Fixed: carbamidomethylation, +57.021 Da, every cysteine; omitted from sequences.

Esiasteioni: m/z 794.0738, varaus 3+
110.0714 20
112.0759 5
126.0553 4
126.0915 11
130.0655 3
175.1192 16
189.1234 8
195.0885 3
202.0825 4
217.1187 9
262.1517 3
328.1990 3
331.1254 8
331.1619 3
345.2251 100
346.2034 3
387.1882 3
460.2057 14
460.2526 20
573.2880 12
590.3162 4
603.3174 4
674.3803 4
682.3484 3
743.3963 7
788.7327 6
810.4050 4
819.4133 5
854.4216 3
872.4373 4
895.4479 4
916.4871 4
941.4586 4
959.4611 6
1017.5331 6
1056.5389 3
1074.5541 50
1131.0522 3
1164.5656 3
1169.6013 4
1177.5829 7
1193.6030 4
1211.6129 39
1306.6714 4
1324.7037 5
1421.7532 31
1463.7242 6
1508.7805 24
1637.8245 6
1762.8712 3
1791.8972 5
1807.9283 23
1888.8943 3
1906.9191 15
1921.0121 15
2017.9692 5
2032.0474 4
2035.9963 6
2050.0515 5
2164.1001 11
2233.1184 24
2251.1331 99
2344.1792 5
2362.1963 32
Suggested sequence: no peptide assigned
Observed mass: 2379.200 Da

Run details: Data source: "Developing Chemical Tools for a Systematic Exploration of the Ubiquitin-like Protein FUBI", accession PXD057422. The sample was sourced from Homo sapiens. Enzyme used for proteolysis: trypsin. The instrument used was Orbitrap Exploris 480. Note that fragments of known charge are reported as if singly charged.